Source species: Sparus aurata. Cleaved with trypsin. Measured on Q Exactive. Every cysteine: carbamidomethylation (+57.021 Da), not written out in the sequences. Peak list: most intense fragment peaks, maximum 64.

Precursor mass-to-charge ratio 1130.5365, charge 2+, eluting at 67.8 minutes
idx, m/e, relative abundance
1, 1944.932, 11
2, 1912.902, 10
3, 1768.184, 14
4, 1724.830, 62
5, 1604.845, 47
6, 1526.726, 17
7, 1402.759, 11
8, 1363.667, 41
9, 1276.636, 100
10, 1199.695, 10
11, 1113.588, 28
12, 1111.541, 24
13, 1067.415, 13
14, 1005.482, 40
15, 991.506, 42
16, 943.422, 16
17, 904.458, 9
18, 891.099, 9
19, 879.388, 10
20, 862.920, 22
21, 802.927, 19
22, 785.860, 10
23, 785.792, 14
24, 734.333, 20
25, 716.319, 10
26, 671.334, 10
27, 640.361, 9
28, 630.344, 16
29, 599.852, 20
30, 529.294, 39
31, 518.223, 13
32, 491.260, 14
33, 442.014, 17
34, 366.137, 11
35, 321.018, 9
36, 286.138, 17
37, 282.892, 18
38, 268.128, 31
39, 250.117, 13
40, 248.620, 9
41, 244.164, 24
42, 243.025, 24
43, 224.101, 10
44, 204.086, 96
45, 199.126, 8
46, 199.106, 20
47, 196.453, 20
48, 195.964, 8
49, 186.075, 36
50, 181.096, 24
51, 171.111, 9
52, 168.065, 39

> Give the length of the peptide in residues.
Its length is 21 residues.

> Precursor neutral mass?
2259.058 Da; that is (m/z − 1.00728) times 2.

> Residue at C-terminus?
Lysine (K)

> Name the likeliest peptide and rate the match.
YSPTSPTYSPTSPTYTPTSPK (0.99)

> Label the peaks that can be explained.
244.164,y(2)
529.294,y(5)
630.344,y(6)
991.506,y(9)
1276.636,y(12)
1363.667,y(13)
1526.726,y(14)
1724.830,y(16)
862.920,y(16)(2+)
1912.902,y(18)
1005.482,y(19)(2+)
734.333,b(7)
518.223,b(5)-H2O
716.319,b(7)-H2O
879.388,b(8)-H2O
268.128,int(SPT-H2O)
286.138,int(SPT)

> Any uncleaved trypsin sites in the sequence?
No.